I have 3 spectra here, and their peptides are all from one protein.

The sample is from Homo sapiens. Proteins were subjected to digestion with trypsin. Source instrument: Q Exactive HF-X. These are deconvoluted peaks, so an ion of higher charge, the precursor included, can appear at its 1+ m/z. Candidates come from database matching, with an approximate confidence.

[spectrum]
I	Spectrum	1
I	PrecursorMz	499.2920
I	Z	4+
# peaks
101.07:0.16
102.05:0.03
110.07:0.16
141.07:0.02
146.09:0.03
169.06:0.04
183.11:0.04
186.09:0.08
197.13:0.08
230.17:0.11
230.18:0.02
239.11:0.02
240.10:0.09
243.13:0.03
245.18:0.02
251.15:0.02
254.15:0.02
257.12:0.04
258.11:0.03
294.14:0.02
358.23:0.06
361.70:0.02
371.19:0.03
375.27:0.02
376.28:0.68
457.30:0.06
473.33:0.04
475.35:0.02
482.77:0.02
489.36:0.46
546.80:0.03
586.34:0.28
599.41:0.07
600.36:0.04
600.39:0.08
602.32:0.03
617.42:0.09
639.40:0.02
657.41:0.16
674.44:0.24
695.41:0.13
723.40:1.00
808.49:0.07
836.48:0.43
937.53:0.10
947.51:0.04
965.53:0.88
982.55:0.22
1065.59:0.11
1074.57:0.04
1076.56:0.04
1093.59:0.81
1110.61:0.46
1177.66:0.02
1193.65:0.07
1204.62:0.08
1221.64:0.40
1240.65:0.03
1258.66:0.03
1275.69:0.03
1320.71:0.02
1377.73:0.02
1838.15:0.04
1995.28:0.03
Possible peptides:
* [TMT6plex]-QVEHLEQQVGQLK[TMT6plex]: 0.99
Ions assigned: 723.40 (b4); 965.53 (b6); 1093.59 (b7); 376.28 (y1); 489.36 (y2); 836.48 (b5); 1221.64 (b8); 586.34 (b3); 674.44 (y4); 110.07 (immonium H); 101.07 (immonium Q); 657.41 (y4-NH3); 695.41 (a4); 1065.59 (a7); 230.17 (intact tag); 937.53 (a6); 617.42 (y3); 240.10 (internal EQ-H2O); 186.09 (internal GQ); 600.39 (y3-NH3); 1204.62 (b8-NH3); 599.41 (y3-H2O); 808.49 (a5); 1193.65 (a8); 457.30 (b2); 358.23 (b1); 257.12 (internal QQ); 1076.56 (b7-NH3); 947.51 (b6-H2O); 258.11 (internal EQ); 243.13 (internal LE); 371.19 (internal LEQ); 102.05 (immonium E); 602.32 (b8-H2O^2+); 1320.71 (b9); 1377.73 (b10); 251.15 (internal HL); 245.18 (y2^2+)

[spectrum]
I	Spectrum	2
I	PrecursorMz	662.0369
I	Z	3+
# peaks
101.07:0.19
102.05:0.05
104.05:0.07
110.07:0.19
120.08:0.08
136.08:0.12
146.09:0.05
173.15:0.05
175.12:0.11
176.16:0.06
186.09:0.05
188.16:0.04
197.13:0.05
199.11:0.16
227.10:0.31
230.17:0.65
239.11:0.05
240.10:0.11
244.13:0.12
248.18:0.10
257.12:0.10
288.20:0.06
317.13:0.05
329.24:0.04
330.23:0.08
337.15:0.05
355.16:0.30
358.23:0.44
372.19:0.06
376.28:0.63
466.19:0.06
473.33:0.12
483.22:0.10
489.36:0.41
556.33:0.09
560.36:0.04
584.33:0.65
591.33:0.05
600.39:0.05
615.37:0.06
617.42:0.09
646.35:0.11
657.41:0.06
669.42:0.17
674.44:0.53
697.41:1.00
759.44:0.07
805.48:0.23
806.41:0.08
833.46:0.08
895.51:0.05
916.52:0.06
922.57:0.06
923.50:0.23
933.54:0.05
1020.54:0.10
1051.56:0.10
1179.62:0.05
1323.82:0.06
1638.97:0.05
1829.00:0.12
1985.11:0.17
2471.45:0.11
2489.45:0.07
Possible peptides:
* [TMT6plex]-QPELPEQQMGQLK[TMT6plex]: 0.99
Ions assigned: 697.41 (b4); 584.33 (b3); 230.17 (intact tag); 376.28 (y1); 674.44 (y4); 358.23 (b1); 489.36 (y2); 227.10 (internal PE); 355.16 (internal PEQ); 805.48 (y5); 923.50 (b6); 101.07 (immonium Q); 669.42 (a4); 199.11 (internal PE-CO); 483.22 (internal PEQQ); 257.12 (internal QQ); 1051.56 (b7); 617.42 (y3); 556.33 (a3); 330.23 (a1); 104.05 (immonium M); 916.52 (y6-NH3); 657.41 (y4-NH3); 186.09 (internal GQ); 317.13 (internal QMG); 1179.62 (b8); 600.39 (y3-NH3); 102.05 (immonium E); 933.54 (y6); 895.51 (a6); 337.15 (internal PEQ-H2O)

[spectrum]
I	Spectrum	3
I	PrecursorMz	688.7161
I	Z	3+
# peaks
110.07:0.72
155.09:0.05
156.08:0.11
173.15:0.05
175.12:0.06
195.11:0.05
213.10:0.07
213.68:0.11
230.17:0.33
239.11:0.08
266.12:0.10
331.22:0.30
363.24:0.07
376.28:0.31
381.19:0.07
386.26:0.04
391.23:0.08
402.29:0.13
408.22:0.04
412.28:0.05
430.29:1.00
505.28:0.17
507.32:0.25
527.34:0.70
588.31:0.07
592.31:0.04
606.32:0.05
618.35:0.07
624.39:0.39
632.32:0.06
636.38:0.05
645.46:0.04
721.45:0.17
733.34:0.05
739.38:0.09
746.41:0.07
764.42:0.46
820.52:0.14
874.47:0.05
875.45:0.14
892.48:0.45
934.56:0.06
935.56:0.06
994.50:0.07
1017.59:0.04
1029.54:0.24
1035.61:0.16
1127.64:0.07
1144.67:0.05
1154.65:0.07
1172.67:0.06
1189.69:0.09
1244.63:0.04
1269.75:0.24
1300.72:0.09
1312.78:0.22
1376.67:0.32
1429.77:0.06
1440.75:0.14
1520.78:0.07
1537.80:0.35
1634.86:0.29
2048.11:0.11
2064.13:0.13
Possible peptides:
* [TMT6plex]-TVPPPVNTHQEQMK[TMT6plex]: 0.99
Ions assigned: 430.29 (b2); 110.07 (immonium H); 527.34 (b3); 764.42 (y4); 892.48 (y5); 624.39 (b4); 1537.80 (y11); 230.17 (intact tag); 376.28 (y1); 331.22 (b1); 1634.86 (y12); 507.32 (y2); 1029.54 (y6); 721.45 (b5); 505.28 (internal PPPVN); 1035.61 (b8); 875.45 (y5-NH3); 820.52 (b6); 1440.75 (y10); 2064.13 (prec); 402.29 (a2); 266.12 (internal HQ); 1300.72 (b10); 391.23 (internal VPPP); 239.11 (internal TH); 1520.78 (y11-NH3); 618.35 (y3-NH3); 746.41 (y4-H2O); 1154.65 (b9-H2O); 1172.67 (b9); 1429.77 (b11); 935.56 (b7 isotope); 934.56 (b7); 874.47 (y5-H2O); 412.28 (b2-H2O); 1144.67 (a9); 195.11 (internal PP); 606.32 (internal PPPVNT); 1244.63 (y8); 408.22 (internal PPVN); 1017.59 (b8-H2O)

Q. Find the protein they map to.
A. Involucrin (IVL, P07476).

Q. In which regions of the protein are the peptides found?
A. TVPPPVNTHQEQMK (22-35), QPELPEQQMGQLK (302-314), QVEHLEQQVGQLK (419-431).

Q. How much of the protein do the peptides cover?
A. The peptides include 40 of the 585 residues of the protein (7%).